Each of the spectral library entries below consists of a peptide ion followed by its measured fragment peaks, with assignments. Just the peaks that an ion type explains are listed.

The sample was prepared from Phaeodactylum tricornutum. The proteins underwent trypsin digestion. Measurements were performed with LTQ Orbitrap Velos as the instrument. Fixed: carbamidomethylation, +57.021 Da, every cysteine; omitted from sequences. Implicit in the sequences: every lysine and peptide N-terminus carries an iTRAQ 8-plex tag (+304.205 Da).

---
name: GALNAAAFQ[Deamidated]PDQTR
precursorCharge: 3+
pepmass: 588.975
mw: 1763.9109
peakList:
  158.09: 101  # y1-NH3
  175.12: 316  # y1
  191.12: 105  # AF-CO internal
  213.09: 70  # PD internal
  219.11: 66  # AF internal
  228.13: 96  # LN internal
  249.12: 73  # FQ[Deamidated]-CO internal
  276.17: 60  # y2
  277.12: 63  # FQ[Deamidated] internal
  305.21: 88  # tag ion
  308.65: 95  # y5²⁺
  341.15: 46  # PDQ internal
  362.23: 122  # b1
  404.22: 317  # y3
  405.27: 61  # a2
  433.27: 526  # b2
  519.25: 78  # y4
  546.35: 423  # b3
  599.27: 103  # y5-NH3
  616.30: 1000  # y5
  660.39: 746  # b4
  703.43: 49  # a5
  727.33: 67  # y6-H2O
  731.43: 448  # b5
  745.34: 249  # y6
  802.47: 287  # b6
  873.50: 203  # b7
  892.41: 383  # y7
  963.45: 327  # y8
  1034.49: 123  # y9
Posterior probability: 99%

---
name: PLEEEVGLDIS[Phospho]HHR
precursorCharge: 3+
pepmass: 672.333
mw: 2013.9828
peakList:
  102.06: 559  # imm(E)
  110.07: 203  # imm(H)
  175.12: 440  # y1
  259.09: 267  # EE internal
  305.21: 303  # tag ion
  312.18: 218  # y2
  316.17: 231  # y5-H3PO4²⁺
  373.69: 230  # y6-H3PO4²⁺
  449.23: 220  # y3
  458.74: 278  # y8-H3PO4²⁺
  508.27: 163  # y9-H3PO4²⁺
  515.34: 377  # b2
  518.26: 260  # y4-H3PO4
  631.34: 494  # y5-H3PO4
  644.39: 559  # b3
  746.36: 471  # y6-H3PO4
  773.43: 649  # b4
  859.44: 236  # y7-H3PO4
  874.48: 132  # a5
  902.47: 1000  # b5
  916.47: 972  # y8-H3PO4
  1014.45: 110  # y8
  1015.53: 207  # y9-H3PO4
  1058.56: 243  # b7
Posterior probability: 99%

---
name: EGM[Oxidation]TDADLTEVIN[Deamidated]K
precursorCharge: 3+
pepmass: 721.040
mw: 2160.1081
peakList:
  102.06: 68  # imm(E)
  201.12: 89  # DL-CO internal
  229.12: 57  # DL internal
  231.10: 167  # TE internal
  305.21: 216  # tag ion
  403.15: 52  # TDAD internal
  434.25: 302  # b1
  451.32: 573  # y1
  491.27: 66  # b2
  566.34: 940  # y2
  638.31: 169  # b3
  679.43: 1000  # y3
  699.71: 59  # prec-CH4SO³⁺
  739.36: 95  # b4
  778.50: 345  # y4
  790.39: 49  # b5-CH4SO
  854.39: 206  # b5
  907.54: 186  # y5
  925.42: 258  # b6
  976.45: 136  # b7-CH4SO
  1008.59: 147  # y6
  1040.45: 877  # b7
  1153.53: 230  # b8
  1236.57: 119  # b9-H2O
  1383.62: 174  # b10
Posterior probability: 99%